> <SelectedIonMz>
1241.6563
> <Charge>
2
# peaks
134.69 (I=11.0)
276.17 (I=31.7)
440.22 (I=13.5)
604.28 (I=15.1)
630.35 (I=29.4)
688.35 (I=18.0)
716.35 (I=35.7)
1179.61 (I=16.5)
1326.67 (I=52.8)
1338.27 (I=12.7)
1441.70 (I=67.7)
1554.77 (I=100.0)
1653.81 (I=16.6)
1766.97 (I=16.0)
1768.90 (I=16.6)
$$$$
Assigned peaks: y2 at 276.17 | y10 at 1179.61 | y11 at 1326.67 | y12 at 1441.70 | y13 at 1554.77 | y15 at 1766.97 | b6 at 716.35
Likeliest peptide: LVNEM(ox)ILVLDFGSQYNQLITR
Probability correct: 0.90
Elemental formula: C111H180N28O34S; Intensity explained: 71%; Cleavages seen: 6 of 20; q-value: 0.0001; Protein's organism: Bacillus subtilis; Observed mass: 2481.298 Da

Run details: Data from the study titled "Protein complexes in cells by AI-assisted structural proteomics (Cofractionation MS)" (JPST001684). The specimen is from Bacillus subtilis subsp. subtilis str. 168. Experimental condition: strain: 168. Peptides were produced with trypsin as the protease. Spectrometer: Q Exactive.